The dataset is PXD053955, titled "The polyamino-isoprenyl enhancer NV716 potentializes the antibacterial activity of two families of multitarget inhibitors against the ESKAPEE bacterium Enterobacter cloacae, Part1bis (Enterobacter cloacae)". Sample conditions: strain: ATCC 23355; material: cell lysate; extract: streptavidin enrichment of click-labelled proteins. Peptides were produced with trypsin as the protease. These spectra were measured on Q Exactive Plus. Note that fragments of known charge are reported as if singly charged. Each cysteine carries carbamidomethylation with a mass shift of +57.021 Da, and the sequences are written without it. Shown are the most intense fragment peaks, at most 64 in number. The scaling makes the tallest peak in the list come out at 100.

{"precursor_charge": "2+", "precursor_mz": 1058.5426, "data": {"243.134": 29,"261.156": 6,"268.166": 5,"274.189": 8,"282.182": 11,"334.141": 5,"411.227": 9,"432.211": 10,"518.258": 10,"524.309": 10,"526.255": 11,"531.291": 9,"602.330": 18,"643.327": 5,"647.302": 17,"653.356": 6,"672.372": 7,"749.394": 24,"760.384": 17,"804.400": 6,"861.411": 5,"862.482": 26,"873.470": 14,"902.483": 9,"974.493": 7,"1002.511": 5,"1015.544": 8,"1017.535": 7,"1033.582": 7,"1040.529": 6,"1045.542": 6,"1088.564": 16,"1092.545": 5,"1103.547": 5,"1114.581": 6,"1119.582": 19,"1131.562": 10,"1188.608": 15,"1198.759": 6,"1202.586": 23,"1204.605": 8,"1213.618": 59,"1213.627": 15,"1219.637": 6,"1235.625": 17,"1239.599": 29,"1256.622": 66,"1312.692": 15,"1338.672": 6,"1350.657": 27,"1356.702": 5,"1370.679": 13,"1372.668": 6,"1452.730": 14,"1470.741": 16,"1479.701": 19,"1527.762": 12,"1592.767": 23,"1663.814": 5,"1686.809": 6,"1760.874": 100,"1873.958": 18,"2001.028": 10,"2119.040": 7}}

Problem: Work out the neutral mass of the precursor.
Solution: By the relation M = (m/z − 1.00728) × 2, M is 2115.071 Da.

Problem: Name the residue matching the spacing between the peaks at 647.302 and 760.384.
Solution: The spacing comes out at 113.082. That corresponds to leucine or isoleucine (L/I), residue mass 113.084.

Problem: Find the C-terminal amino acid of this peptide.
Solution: Lysine, symbol K.

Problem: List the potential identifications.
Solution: LELPALEDFSQLLEEQNK - 99%

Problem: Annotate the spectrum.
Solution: 243.134 = b2; 261.156 = y2; 282.182 = internal LPA; 411.227 = internal ELPA; 518.258 = y4; 524.309 = b5; 526.255 = internal PALED; 647.302 = y5; 760.384 = y6; 873.470 = y7; 1088.564 = y9; 1235.625 = y10; 1350.657 = y11; 1356.702 = b12; 1479.701 = y12; 1663.814 = y14; 1760.874 = y15; 1873.958 = y16

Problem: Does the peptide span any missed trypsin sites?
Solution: None were missed.

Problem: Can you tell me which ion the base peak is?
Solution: That peak, m/z 1760.874, is y15: the last 15 residues (PALEDFSQLLEEQNK), charge 1+.

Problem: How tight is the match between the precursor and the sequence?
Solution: Compared with the calculated m/z (1058.5441), the error amounts to -1.4 ppm.